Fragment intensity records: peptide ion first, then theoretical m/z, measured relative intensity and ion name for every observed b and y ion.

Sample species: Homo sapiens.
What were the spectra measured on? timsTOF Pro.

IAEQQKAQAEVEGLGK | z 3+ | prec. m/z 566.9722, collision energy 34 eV
[317.218, 57] (y3);
[374.240, 100] (y4);
[503.282, 75] (y5);
[570.288, 56] (b5);
[602.351, 73] (y6);
[731.393, 43] (y7);
[793.413, 49] (y15^2+);
[802.430, 89] (y8);
[930.489, 59] (y9);
[1001.526, 34] (y10);
[1129.621, 33] (y11)

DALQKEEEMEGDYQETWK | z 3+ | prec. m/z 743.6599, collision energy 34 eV
[333.192, 100] (y2);
[427.706, 66] (y6^2+);
[434.240, 47] (y3);
[472.222, 98] (b8^2+);
[537.742, 36] (b9^2+);
[563.282, 40] (y4);
[578.251, 52] (y9^2+);
[602.264, 20] (b10^2+);
[630.774, 67] (b11^2+);
[643.772, 61] (y10^2+);
[685.352, 58] (b6);
[691.341, 95] (y5);
[814.394, 69] (b7);
[854.404, 85] (y6);
[901.383, 69] (y14^2+);
[943.437, 69] (b8);
[948.894, 19] (b16^2+);
[965.412, 46] (y15^2+);
[969.431, 18] (y7);
[1026.453, 25] (y8);
[1057.473, 44] (y17^2+);
[1074.477, 65] (b9);
[1155.495, 21] (y9);
[1203.520, 59] (b10);
[1286.536, 32] (y10);
[1375.568, 54] (b12)

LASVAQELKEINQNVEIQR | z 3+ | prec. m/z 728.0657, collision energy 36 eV
[371.229, 53] (b4);
[545.304, 6] (y4);
[644.373, 76] (y5);
[685.873, 48] (y11^2+);
[699.367, 49] (b7);
[758.416, 50] (y6);
[806.936, 42] (y13^2+);
[812.451, 32] (b8);
[870.966, 63] (y14^2+);
[886.474, 33] (y7);
[906.484, 42] (y15^2+);
[956.018, 19] (y16^2+);
[999.534, 62] (y17^2+);
[1000.517, 100] (y8);
[1069.589, 37] (b10)

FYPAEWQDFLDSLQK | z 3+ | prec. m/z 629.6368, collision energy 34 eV
[311.139, 84] (b2);
[475.287, 91] (y4);
[590.314, 80] (y5);
[608.271, 63] (b5);
[703.398, 100] (y6);
[850.467, 61] (y7);
[965.494, 9] (y8);
[1093.552, 21] (y9)